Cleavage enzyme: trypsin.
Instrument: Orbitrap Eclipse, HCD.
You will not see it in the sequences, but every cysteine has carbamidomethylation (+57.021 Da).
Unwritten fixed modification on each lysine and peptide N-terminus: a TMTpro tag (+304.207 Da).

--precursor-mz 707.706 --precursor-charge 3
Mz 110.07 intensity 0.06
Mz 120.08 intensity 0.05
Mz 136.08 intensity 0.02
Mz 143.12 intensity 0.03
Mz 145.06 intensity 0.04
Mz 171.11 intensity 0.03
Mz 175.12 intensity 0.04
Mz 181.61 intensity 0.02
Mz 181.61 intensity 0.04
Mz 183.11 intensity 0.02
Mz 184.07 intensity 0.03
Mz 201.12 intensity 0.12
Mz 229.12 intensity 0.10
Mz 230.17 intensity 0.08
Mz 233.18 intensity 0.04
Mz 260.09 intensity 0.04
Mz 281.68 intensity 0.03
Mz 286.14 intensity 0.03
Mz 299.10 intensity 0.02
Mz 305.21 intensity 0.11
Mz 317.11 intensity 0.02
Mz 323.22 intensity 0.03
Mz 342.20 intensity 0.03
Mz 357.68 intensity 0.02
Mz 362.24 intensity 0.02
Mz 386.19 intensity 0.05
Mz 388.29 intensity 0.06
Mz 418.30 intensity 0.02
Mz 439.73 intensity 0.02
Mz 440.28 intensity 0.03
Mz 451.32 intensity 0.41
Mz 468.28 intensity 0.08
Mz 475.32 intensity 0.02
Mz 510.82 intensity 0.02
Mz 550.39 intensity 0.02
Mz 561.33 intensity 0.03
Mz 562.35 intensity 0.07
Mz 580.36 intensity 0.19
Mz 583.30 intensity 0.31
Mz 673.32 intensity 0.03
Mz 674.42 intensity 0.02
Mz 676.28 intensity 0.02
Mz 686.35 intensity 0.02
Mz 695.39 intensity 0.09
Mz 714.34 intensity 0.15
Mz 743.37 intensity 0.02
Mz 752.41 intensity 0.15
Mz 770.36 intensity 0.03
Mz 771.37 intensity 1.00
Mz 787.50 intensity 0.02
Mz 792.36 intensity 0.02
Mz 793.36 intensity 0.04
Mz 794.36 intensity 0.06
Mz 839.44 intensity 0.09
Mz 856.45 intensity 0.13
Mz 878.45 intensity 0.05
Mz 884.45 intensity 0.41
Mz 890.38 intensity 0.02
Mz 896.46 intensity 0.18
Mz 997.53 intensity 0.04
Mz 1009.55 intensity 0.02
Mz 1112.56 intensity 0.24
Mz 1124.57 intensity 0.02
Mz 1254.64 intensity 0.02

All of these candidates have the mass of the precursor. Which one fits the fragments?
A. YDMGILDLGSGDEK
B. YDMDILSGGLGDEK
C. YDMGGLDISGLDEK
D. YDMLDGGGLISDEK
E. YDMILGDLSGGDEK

Answer: A

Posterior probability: 0.99
Peak annotations: 451.32 is y1, 580.36 is y2, 695.39 is y3, 752.41 is y4, 839.44 is y5, 896.46 is y6, 1009.55 is y7, 1124.57 is y8, 468.28 is b1, 583.30 is b2, 714.34 is b3, 771.37 is b4, 884.45 is b5, 997.53 is b6, 1112.56 is b7, 562.35 is y2-18, 281.68 is y2-18^2+, 878.45 is y6-18, 439.73 is y6-18^2+, 440.28 is a1, 686.35 is a3, 743.37 is a4, 856.45 is a5, 143.12 is internal GI-28, 145.06 is internal GS, 171.11 is internal GI, 201.12 is internal LD-28, 229.12 is internal LD, 260.09 is internal SGD, 286.14 is internal DLG, 317.11 is internal GSGD, 342.20 is internal ILD, 136.08 is imm. Y, 305.21 is cleaved tag